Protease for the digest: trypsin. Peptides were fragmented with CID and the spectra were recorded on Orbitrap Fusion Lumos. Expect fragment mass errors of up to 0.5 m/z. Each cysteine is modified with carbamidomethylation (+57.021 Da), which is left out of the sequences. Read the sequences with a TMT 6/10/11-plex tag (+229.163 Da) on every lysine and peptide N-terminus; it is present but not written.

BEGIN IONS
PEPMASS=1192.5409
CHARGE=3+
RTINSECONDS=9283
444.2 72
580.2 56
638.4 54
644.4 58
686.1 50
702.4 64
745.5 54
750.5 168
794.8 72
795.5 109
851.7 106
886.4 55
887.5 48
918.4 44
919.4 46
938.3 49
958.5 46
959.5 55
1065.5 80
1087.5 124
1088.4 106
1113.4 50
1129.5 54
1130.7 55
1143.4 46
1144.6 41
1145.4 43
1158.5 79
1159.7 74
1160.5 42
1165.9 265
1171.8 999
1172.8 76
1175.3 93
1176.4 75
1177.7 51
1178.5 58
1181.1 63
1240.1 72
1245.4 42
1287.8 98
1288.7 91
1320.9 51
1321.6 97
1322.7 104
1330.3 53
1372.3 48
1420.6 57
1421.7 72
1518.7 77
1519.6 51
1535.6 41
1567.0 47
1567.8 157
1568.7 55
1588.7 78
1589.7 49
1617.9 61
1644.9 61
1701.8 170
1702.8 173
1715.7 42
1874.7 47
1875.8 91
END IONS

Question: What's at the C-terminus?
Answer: Arginine, symbol R.

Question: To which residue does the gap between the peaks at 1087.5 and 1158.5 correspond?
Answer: Spacing 71.0 -> alanine (A), residue mass 71.0.

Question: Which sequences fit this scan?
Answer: LTPGCEAEAETEAICFFVQQFTDM[+15.9949]EHNR (98%)

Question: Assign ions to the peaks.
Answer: b2 at 444.2; y5 at 702.4; b14++ at 851.7; y7 at 918.4; y14++ at 938.3; b7 at 958.5; y8 at 1065.5; b8 at 1087.5; b8 M+1 at 1088.4; y18++ at 1145.4; b9 at 1158.5; b9 M+1 at 1159.7; y9-H2O at 1175.3; b10 at 1287.8; b10 M+1 at 1288.7; y10 at 1321.6; y11 at 1420.6; y12 at 1567.8; y12 M+1 at 1568.7; b13 at 1588.7; b13 M+1 at 1589.7; b14 at 1701.8; b14 M+1 at 1702.8; y14 at 1874.7

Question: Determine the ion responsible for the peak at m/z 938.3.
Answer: You are looking at y14++ at m/z 938.3, which corresponds to the last 14 residues (CFFVQQFTDMEHNR), charge 2+.

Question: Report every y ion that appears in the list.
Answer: y5, y7, y8, y10, y11, y12, y14 and y18.